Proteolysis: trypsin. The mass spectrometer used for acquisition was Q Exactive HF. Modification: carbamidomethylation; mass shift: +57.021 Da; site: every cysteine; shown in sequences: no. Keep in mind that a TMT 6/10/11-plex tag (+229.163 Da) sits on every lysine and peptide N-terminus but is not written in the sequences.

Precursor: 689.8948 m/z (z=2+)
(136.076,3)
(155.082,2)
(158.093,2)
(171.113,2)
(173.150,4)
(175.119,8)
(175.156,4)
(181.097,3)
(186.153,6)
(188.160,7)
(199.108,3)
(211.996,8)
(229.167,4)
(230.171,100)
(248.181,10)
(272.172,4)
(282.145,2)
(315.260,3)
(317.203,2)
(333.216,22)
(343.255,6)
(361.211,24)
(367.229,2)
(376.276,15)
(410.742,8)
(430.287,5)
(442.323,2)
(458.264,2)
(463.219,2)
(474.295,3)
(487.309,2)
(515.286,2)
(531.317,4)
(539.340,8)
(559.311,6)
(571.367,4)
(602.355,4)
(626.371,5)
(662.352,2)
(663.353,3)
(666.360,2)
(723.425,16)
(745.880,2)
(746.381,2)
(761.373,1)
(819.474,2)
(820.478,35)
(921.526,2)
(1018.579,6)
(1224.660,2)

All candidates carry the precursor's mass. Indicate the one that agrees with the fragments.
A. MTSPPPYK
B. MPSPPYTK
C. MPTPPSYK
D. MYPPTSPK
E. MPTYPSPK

C fits best. Matching b and y ions: 5 for A, 5 for B, 11 for C, 3 for D and 8 for E.

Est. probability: 99%
Explained peaks: 136.076 imm Y | 171.113 int. PT-CO | 181.097 int. PT-H2O | 199.108 int. PT | 230.171 tag ion | 282.145 int. PPS | 333.216 a1 | 361.211 b1 | 376.276 y1 | 410.742 y5++ | 458.264 b2 | 531.317 a3 | 539.340 y2 | 559.311 b3 | 626.371 y3 | 723.425 y4 | 820.478 y5 | 921.526 y6 | 1018.579 y7